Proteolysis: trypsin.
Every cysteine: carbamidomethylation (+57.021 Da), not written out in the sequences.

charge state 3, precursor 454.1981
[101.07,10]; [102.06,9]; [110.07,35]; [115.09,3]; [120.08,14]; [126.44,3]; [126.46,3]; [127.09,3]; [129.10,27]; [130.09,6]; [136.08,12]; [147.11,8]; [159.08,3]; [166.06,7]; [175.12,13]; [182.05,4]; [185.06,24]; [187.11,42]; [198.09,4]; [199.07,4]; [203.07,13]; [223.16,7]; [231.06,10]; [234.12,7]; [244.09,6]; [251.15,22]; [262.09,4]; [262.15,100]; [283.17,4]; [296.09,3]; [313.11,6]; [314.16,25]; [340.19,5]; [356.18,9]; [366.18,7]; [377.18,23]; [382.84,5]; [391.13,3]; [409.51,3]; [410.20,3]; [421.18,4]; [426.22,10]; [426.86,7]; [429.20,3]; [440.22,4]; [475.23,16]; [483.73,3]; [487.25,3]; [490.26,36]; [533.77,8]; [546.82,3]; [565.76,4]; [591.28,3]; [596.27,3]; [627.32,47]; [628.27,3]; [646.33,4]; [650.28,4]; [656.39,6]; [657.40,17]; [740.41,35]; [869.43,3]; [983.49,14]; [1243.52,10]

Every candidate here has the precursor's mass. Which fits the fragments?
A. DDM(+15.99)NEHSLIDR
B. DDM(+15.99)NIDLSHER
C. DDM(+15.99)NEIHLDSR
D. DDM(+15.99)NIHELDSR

Candidate C. Totals of matched b and y ions: 5 for A, 4 for B, 10 for C and 7 for D.

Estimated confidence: near certain
Annotation: immonium E = 102.06; immonium H = 110.07; y1 = 175.12; a2 = 203.07; internal-IH-CO = 223.16; b2 = 231.06; internal-NE = 244.09; internal-IH = 251.15; internal-M(+15.99)N = 262.09; y2 = 262.15; y5 2+ = 314.16; internal-HLD = 366.18; y3 = 377.18; internal-M(+15.99)NE = 391.13; y7-H2O 2+ = 426.22; y8-NH3 2+ = 483.73; y4 = 490.26; y9-CH4SO 2+ = 533.77; y9 2+ = 565.76; y5 = 627.32; y6 = 740.41; y8 = 983.49